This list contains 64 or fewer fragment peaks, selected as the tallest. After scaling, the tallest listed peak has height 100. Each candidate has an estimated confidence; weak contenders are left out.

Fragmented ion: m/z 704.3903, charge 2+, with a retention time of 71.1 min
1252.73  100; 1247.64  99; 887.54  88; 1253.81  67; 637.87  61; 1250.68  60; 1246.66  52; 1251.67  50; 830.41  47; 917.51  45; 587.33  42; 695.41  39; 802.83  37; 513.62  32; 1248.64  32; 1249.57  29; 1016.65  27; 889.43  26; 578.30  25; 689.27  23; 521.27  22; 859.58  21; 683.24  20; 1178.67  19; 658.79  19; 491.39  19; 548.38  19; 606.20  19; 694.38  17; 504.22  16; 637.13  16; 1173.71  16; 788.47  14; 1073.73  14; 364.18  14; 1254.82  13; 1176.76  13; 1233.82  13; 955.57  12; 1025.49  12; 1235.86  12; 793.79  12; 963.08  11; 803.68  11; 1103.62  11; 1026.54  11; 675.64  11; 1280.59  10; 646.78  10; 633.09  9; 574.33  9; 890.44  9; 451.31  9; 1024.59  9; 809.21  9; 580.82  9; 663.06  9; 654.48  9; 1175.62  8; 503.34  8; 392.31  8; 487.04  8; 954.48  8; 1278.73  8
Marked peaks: 364.18 -> a1 | 392.31 -> b1 | 491.39 -> b2 | 504.22 -> y3-NH3 | 521.27 -> y3 | 578.30 -> b3 | 695.41 -> prec-H2O^2+ | 788.47 -> b5 | 830.41 -> y6 | 859.58 -> a6 | 887.54 -> b6 | 917.51 -> y7 | 1016.65 -> y8 | 1073.73 -> b7 | 1233.82 -> b8
Putative peptide: (+304.21)-SVSPLVWC(+57.02)R
Conf.: 99%
Could also be: -
Elemental formula: C57[13C]7H103N15[15N]2O16S | Monoisotopic mass: 1406.7665 Da | Error: -0.3 ppm | Explained intensity: 27% | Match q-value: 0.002 | Precursor neutral mass: 1406.766 Da | Order not fixed by the main ion series: P4-L5

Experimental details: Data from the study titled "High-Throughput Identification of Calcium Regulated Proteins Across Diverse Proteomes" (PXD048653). The sample was prepared from Homo sapiens. HEK293T lysate mixed with EGTA, CaCl2, MgCl2 or both, heated 42-62 °C, soluble fraction collected; reduced, alkylated, SP3 cleanup, LysC/trypsin digestion, TMTpro labelling, fractionation; Orbitrap Eclipse LC-MS/MS. Conditions of this sample: strain: HEK293T; material: cell lysate, soluble fraction after heating; treatment: thermal gradient 42-62 °C (PISA); fraction: 2. Proteolysis was carried out with trypsin. The spectra come from Orbitrap Eclipse, and fragmentation was by CID. Fragments were measured at unit resolution, so match them within 0.5 m/z.